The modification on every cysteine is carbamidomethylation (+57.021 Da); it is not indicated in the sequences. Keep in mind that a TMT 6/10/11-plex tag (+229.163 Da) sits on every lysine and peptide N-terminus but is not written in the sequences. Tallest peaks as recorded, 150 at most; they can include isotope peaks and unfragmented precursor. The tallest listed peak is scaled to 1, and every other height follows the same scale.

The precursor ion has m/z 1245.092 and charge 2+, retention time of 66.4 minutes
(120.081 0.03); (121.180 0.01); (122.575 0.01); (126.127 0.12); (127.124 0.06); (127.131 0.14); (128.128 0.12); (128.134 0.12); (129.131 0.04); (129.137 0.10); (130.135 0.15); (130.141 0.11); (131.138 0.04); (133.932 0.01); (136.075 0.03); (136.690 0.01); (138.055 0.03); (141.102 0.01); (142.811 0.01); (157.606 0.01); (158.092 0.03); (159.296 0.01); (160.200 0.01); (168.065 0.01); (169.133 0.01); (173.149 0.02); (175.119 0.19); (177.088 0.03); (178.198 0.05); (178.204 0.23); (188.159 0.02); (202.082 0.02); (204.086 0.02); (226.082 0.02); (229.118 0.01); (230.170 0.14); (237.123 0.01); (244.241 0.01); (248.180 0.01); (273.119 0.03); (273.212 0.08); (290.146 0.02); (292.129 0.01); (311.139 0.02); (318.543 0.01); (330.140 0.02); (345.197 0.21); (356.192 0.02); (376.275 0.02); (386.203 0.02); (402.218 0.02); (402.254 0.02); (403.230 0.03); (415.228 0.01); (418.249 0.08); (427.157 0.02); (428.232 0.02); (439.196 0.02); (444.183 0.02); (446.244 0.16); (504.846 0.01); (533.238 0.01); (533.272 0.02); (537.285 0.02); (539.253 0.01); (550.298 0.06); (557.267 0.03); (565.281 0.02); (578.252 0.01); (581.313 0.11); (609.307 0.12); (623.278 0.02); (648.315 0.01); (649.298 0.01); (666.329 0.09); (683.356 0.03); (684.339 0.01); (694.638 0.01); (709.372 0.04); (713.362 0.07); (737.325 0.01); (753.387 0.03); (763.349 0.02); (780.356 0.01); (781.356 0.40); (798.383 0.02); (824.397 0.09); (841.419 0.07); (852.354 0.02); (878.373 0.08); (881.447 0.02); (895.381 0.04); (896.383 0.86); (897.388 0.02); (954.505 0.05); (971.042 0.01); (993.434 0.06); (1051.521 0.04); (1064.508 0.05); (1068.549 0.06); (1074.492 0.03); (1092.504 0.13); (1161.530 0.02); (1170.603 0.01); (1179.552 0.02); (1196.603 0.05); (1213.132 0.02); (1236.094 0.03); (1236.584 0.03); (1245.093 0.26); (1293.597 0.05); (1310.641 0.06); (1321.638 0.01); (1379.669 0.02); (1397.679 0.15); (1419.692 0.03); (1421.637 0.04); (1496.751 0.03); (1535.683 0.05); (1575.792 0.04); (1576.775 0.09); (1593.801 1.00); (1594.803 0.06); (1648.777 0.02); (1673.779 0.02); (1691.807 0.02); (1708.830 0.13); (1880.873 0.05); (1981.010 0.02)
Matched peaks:
120.081,imm F
126.127,reporter ion
127.124,reporter ion
127.131,reporter ion
128.128,reporter ion
128.134,reporter ion
129.131,reporter ion
129.137,reporter ion
130.135,reporter ion
130.141,reporter ion
131.138,reporter ion
136.075,imm Y
158.092,y(1)-NH3
175.119,y(1)
202.082,internal SN
229.118,internal LD
230.170,intact tag
273.119,y(2)-NH3
290.146,y(2)
292.129,internal QY
311.139,internal YF
330.140,internal SNQ
345.197,b(1)
356.192,internal QNI
386.203,y(3)-NH3
403.230,y(3)
418.249,a(2)
428.232,b(2)-H2O
439.196,internal QYF
444.183,internal SNQN
446.244,b(2)
533.272,y(4)-NH3
539.253,internal YFLD
550.298,y(4)
581.313,a(3)
609.307,b(3)
648.315,b(4)-H2O
666.329,b(4)
713.362,y(5)
763.349,b(5)-H2O
781.356,b(5)
824.397,y(6)-NH3
841.419,y(6)
878.373,b(6)-H2O
896.383,b(6)
897.388,b(6) isotope
954.505,y(7)
993.434,b(7)
1051.521,y(8)-NH3
1064.508,a(8)
1068.549,y(8)
1074.492,b(8)-H2O
1092.504,b(8)
1161.530,b(9)-H2O
1196.603,y(9)
1236.094,prec-H2O++
1245.093,prec++
1310.641,y(10)
1379.669,y(11)-H2O
1397.679,y(11)
1421.637,b(11)
1496.751,y(12)
1535.683,b(12)
1575.792,y(13)-H2O
1576.775,y(13)-NH3
1593.801,y(13)
1594.803,y(13) isotope
1648.777,b(13)
1691.807,y(14)-NH3
1708.830,y(14)
1880.873,y(16)
Assignment: DTYGDDPVSNQNIQYFLDR
Chance of being right: 99%
PTMs: only the fixed ones
Chemical formula: C106[13C]4H162N27[15N]O38
Theoretical neutral mass: 2488.1709 Da
Share of listed intensity explained: 83%
Cleavages seen: 18 of 18
Source protein: [Pyruvate dehydrogenase (acetyl-transferring)] kinase isozyme 2, mitochondrial (Pdk2, Q9JK42)
Residues: 139-157
Taxon: Mus musculus

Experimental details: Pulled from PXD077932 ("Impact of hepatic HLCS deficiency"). Sample origin: Mus musculus. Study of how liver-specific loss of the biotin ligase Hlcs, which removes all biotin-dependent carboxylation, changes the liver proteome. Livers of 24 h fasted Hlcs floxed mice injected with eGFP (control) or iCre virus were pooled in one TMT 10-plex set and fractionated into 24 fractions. Recorded for this sample: run type: fraction series; material: liver; genotype: Hlcs floxed; time: 24 h fasted; tmt mix: eGFP-injected control and iCre-injected Hlcs liver knockout; fraction: 20. The proteins were cleaved with trypsin. Note that the data were acquired on Orbitrap Fusion Lumos with HCD fragmentation.